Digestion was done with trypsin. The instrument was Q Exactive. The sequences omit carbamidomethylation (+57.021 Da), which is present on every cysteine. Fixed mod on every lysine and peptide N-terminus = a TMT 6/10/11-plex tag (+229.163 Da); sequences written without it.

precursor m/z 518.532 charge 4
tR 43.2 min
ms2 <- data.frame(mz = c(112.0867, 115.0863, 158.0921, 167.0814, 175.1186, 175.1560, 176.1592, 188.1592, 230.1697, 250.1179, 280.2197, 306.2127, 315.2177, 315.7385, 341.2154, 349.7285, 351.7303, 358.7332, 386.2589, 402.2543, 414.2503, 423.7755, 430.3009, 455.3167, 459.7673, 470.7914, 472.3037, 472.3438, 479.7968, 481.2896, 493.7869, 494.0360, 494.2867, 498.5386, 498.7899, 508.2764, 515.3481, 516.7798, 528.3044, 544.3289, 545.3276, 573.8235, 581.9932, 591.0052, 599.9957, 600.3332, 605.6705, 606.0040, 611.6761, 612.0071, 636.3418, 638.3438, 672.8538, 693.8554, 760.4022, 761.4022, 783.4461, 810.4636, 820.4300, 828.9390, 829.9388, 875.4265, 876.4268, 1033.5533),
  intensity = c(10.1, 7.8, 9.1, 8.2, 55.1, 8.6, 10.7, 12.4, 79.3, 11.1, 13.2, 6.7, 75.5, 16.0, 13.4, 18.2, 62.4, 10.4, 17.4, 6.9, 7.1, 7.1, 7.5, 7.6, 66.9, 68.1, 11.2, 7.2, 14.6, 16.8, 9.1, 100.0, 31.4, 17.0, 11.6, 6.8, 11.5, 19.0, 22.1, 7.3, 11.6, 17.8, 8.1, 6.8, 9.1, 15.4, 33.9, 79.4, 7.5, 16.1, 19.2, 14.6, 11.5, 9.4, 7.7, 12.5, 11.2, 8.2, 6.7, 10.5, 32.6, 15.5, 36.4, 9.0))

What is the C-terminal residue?
That is arginine (R).

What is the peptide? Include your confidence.
KDTDDIES(ph)PKR 99%

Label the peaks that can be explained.
imm. R-NH3 (112.0867), y1-NH3+ (158.0921), y1+ (175.1186), tag ion (230.1697), y3++ (315.2177), y4-H3PO4++ (349.7285), b2++ (351.7303), b3++ (402.2543), y5-H3PO4++ (414.2503), int PK (455.3167), b4++ (459.7673), y6-H3PO4++ (470.7914), prec-H3PO4++++ (494.0360), prec-H3PO4++++ 13C (494.2867), b5-H2O++ (508.2764), y2-NH3+ (515.3481), y7-H3PO4++ (528.3044), b6++ (573.8235), y9-H3PO4++ (636.3418), b7++ (638.3438), b8-H3PO4++ (672.8538), y10-H3PO4++ (693.8554), b5+ (1033.5533)